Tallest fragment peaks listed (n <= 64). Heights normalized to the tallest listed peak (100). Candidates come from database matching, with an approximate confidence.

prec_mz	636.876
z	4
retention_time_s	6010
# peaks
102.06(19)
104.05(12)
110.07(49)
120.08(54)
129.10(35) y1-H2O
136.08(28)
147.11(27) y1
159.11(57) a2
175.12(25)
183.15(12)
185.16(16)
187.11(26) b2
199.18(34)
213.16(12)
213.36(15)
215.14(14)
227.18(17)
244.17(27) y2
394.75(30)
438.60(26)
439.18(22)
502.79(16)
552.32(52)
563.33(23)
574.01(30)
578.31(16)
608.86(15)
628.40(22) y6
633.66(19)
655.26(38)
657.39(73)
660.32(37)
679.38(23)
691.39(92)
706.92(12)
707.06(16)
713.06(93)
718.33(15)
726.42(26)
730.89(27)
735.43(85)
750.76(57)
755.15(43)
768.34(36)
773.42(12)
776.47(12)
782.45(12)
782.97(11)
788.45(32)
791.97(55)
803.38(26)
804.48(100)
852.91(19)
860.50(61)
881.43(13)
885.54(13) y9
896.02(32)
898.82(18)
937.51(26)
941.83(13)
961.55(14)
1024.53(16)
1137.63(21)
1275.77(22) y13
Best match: SVGQLVVSAAAASKPPPVASVSILAPK (uncertain)

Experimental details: This sample is of Mus musculus origin. Conditions of this sample: strain: C57BL/10J; extract: SDS lysate, MED FASP LysC and trypsin digest. For digestion, trypsin was used. Tandem mass spectra were obtained on Q Exactive HF by means of HCD fragmentation.